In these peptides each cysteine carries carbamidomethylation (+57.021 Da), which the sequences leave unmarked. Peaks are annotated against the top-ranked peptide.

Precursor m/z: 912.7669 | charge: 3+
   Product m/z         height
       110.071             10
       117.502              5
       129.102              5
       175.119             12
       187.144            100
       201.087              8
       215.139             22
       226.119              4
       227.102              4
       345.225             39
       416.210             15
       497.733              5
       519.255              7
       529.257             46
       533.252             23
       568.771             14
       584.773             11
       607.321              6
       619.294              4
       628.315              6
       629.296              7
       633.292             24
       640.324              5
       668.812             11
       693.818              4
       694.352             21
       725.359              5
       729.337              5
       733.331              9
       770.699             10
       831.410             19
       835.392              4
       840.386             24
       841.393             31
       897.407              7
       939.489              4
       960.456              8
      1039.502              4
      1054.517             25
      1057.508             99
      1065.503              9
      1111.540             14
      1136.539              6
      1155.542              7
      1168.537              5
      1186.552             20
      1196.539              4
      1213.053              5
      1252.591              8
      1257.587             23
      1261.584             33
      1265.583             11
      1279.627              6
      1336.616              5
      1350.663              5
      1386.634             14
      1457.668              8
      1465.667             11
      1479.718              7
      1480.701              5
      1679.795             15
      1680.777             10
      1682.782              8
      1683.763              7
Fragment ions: 175.119 y1 +R, 345.225 y3 +GL, 607.321 y5 +FD, 694.352 y6 +S, 831.410 y7 +H, 416.210 y7^2, 960.456 y8 +E, 1057.508 y9 +P, 529.257 y9^2, 1186.552 y10 +E, 1257.587 y11 +A, 629.296 y11^2, 1386.634 y12 +E, 693.818 y12^2, 1457.668 y13 +A, 729.337 y13^2, 1682.782 y16 +GPA, 1155.542 y22^2, 1213.053 y23^2 +N[+0.9840], 1261.584 y24^2 +P, 841.393 y24^3, 215.139 b2 +TL, 939.489 b9, 1054.517 b10 +D, 1111.540 b11 +G, 1279.627 b13 +PA, 640.324 b13^2, 1350.663 b14 +A, 1479.718 b15 +E, 1679.795 b17 +AE, 1196.539 b23^2, 1039.502 y9-H2O, 1168.537 y10-H2O, 584.773 y10-H2O^2, 187.144 a2, 201.087 internal-AE, 226.119 internal-GPA, 227.102 internal-EP, 110.071 immonium H
Proposed sequence: TLPN[+0.9840]GRDALDGPAAEAEPEHSFDGLR, very high, 98%
Modified residues: deamidation on N4; Elemental formula: C116H178N34O43; Calculated monoisotopic mass: 2735.2787 Da; Mass error: +0.1 ppm; Intensity explained: 74%; Bonds covered: 17 of 25; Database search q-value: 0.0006; Species: Homo sapiens; Neutral mass: 2735.279 Da; Stretches of unproven order: T1-L2, G5-L9, P12-A13, F22-D23, G24-L25

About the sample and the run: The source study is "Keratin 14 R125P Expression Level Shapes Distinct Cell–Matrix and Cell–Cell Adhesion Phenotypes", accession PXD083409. Species sampled: Homo sapiens. The study asks how the expression level of the dominant keratin 14 R125P mutation, which causes epidermolysis bullosa simplex, reshapes the adhesome and matrisome. Integrin adhesion complexes were isolated from isogenic human keratinocyte lines expressing defined ratios of wild-type and mutant K14 and quantified by label-free spectral-count proteomics. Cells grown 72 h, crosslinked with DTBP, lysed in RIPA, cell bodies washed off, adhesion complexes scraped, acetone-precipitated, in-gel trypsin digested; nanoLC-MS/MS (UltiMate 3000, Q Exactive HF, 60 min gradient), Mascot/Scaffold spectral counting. Sample conditions: material: integrin adhesion complexes from keratinocytes; time: 72 h culture; extract: DTBP-crosslinked integrin adhesion complex isolation, in-gel trypsin digestion. Peptides were produced with trypsin as the protease. What were the spectra measured on? Q Exactive HF.